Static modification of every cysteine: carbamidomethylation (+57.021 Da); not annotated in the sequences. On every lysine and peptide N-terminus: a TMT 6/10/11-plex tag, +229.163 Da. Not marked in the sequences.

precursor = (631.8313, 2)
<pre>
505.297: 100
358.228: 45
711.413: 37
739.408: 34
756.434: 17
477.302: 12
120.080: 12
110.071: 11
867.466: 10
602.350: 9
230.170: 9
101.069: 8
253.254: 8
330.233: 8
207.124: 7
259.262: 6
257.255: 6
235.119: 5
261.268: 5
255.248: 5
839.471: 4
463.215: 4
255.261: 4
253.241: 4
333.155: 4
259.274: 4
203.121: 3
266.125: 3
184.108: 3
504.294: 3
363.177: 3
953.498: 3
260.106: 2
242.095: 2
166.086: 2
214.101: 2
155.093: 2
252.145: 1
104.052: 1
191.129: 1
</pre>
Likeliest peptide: QFPHQMVF
ID confidence: 98%
Other contenders: none close
Precursor error: -0.0 ppm
Explained intensity: 79%
Precursor neutral mass: 1261.648 Da
Interpreted peaks:
<pre>
505.297: 100 <b2>
358.228: 45 <b1>
711.413: 37 <a4>
739.408: 34 <b4>
756.434: 17 <unassigned>
477.302: 12 <a2>
120.080: 12 <F immonium>
110.071: 11 <H immonium>
867.466: 10 <b5>
602.350: 9 <b3>
230.170: 9 <whole tag>
101.069: 8 <Q immonium>
253.254: 8 <unassigned>
330.233: 8 <a1>
207.124: 7 <internal PH-CO>
259.262: 6 <unassigned>
257.255: 6 <unassigned>
235.119: 5 <internal PH>
261.268: 5 <unassigned>
255.248: 5 <unassigned>
839.471: 4 <a5>
463.215: 4 <unassigned>
255.261: 4 <unassigned>
253.241: 4 <unassigned>
333.155: 4 <unassigned>
259.274: 4 <unassigned>
203.121: 3 <unassigned>
266.125: 3 <internal HQ>
184.108: 3 <unassigned>
504.294: 3 <unassigned>
363.177: 3 <internal PHQ>
953.498: 3 <unassigned>
260.106: 2 <internal QM>
242.095: 2 <unassigned>
166.086: 2 <y1>
214.101: 2 <unassigned>
155.093: 2 <unassigned>
252.145: 1 <unassigned>
104.052: 1 <M immonium>
191.129: 1 <unassigned>
</pre>

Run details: Organism(s): Mytilus galloprovincialis. The sample: material: oocytes; multiplexed conditions: seawater control, DMSO 1.5 M, ethylene glycol 1.5 M, each cryoprotectant with flash freezing or monitored slow freezing; fraction: 6. Peptides were generated by digestion with trypsin. Source instrument: LTQ Orbitrap Elite.